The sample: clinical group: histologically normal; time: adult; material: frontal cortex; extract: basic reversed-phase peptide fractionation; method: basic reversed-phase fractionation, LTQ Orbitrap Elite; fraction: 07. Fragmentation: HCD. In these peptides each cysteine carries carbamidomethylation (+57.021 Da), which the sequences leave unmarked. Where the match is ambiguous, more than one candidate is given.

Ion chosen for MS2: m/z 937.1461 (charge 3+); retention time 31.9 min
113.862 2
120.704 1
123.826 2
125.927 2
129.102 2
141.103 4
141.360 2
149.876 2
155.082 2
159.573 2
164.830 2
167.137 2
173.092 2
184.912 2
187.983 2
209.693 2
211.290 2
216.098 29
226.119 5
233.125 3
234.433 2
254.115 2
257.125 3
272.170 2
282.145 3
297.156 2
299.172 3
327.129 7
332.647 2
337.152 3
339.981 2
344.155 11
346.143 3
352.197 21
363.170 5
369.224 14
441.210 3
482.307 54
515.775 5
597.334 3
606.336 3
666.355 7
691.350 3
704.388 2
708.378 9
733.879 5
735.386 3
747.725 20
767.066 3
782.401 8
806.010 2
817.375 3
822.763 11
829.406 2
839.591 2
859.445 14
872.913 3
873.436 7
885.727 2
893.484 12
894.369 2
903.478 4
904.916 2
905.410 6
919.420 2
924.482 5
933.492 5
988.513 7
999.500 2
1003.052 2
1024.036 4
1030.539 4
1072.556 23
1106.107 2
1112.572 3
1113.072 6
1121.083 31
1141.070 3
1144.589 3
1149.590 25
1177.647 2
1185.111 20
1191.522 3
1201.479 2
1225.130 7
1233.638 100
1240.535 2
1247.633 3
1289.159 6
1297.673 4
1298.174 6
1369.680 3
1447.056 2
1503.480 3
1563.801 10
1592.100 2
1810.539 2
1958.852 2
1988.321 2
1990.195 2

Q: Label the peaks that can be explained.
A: 708.378 y_7 | 933.492 y_9 | 1030.539 y_10 | 515.775 y_10 2+ | 1144.589 y_12 | 1369.680 y_14 | 733.879 y_15 2+ | 1563.801 y_16 | 782.401 y_16 2+ | 924.482 y_18 2+ | 988.513 y_19 2+ | 1024.036 y_20 2+ | 1072.556 y_21 2+ | 1121.083 y_22 2+ | 1149.590 y_23 2+ | 1185.111 y_24 2+ | 1233.638 y_25 2+ | 822.763 y_25 3+ | 1297.673 y_26 2+ | 216.098 b_2 | 344.155 b_3 | 441.210 b_4 | 691.350 y_7-NH3 | 1112.572 y_22-NH3 2+ | 1141.070 y_23-NH3 2+ | 1225.130 y_25-NH3 2+ | 1289.159 y_26-NH3 2+ | 327.129 b_3-NH3 | 817.375 b_9-NH3 | 155.082 internal-GP | 226.119 internal-QP | 257.125 internal-QQ | 297.156 internal-QPA | 1113.072 y_22-NH3 2+ isotope | 1298.174 y_26 2+ isotope

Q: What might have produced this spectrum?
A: SQQPAGPPAQQRPPPQGGPPQPGPGPQR
Confidence: 99%